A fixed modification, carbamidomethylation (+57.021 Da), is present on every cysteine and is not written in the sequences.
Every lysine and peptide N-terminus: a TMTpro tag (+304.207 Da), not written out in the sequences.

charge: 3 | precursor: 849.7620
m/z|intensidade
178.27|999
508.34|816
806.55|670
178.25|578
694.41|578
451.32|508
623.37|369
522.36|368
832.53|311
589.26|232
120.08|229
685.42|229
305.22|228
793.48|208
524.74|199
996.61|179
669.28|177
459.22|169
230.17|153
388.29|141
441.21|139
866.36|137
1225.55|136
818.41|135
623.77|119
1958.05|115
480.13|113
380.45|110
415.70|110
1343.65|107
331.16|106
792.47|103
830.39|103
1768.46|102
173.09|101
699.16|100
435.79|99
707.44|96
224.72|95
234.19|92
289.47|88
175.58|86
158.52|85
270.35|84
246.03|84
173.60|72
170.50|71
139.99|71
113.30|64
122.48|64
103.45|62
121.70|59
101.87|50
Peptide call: HNNCM[+15.9949]AECLTPTIYAK, probability 99%
Molecular formula: C96[13C]14H177N25[15N]4O33S3
Error: +2.5 ppm
Bond coverage: 8 of 15
Protein: Creatine kinase S-type, mitochondrial (Ckmt2, Q6P8J7)
Location: 60-75
Taxon: Mus musculus
Residues whose order the peaks leave open: H1-C4, M5-A6, L9-T10, P11-I13
Ion assignments: 305.22 -> intact tag | 415.70 -> b4(2+) | 451.32 -> y1 | 522.36 -> y2 | 524.74 -> b6(2+) | 589.26 -> b7(2+) | 669.28 -> b8(2+) | 685.42 -> y3 | 830.39 -> b4 | 996.61 -> y6

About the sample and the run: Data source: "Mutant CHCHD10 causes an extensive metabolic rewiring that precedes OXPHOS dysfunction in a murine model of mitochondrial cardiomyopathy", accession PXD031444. The biological source of the sample is Mus musculus. Sample conditions: material: heart. Proteolysis was carried out with trypsin. For these measurements the instrument was Orbitrap Fusion Lumos and fragmentation was done by HCD.